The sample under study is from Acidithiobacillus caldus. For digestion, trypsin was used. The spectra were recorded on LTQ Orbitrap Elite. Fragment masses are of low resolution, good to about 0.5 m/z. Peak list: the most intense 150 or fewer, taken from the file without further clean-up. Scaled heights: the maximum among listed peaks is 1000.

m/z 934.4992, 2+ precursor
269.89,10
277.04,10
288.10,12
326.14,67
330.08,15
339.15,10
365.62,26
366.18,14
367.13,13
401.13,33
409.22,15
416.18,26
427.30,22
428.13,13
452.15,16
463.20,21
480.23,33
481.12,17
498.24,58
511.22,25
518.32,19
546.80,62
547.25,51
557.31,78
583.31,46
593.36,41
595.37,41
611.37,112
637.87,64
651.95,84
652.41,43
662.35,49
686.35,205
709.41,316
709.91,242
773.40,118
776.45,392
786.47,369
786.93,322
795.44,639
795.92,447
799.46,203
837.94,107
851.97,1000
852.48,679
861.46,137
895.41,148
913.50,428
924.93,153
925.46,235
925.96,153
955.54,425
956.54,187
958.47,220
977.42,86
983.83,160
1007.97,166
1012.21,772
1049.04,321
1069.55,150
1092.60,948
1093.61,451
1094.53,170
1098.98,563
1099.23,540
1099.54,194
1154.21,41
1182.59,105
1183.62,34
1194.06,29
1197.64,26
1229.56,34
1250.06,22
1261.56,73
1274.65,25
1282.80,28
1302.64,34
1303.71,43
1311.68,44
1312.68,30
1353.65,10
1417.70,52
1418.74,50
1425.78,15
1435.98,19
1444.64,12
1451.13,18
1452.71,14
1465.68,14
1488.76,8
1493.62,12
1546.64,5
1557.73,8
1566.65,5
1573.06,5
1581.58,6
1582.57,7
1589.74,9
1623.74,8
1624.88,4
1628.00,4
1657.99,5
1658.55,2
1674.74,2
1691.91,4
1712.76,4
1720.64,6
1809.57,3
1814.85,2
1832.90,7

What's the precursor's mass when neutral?
The calculation (m/z − 1.00728) × 2 returns 1866.984 Da.

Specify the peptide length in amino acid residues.
Length: 17 residues.

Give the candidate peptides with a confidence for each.
SREAIEIGVHPIDTALF
Probability correct: 0.99
Competing matches: none in contention

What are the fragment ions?
851.97 -> b16 2+ | 1092.60 -> b10 | 795.44 -> b15 2+ | 1093.61 -> b10 M+1 | 913.50 -> y8 | 955.54 -> b9 | 776.45 -> y7 | 709.41 -> b13 2+ | 925.46 -> precursor-H2O 2+ | 686.35 -> b6 | 799.46 -> b7 | 956.54 -> b9 M+1 | 1069.55 -> y10 | 895.41 -> y8-H2O | 1182.59 -> y11 | 651.95 -> b12 2+ | 557.31 -> b5 | 546.80 -> b10 2+ | 1417.70 -> b13 | 1418.74 -> b13 M+1 | 662.35 -> y6-NH3 | 1311.68 -> y12 | 595.37 -> b11 2+ | 1302.64 -> b12 | 1183.62 -> y11 M+1 | 1312.68 -> y12 M+1 | 416.18 -> a4 | 1274.65 -> a12 | 427.30 -> b4-NH3

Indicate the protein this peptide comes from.
Amino acid-binding protein (BAE27_14000, A0A1E7YJC7), residues 157 to 173.

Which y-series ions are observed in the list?
y7, y8, y10, y11 and y12.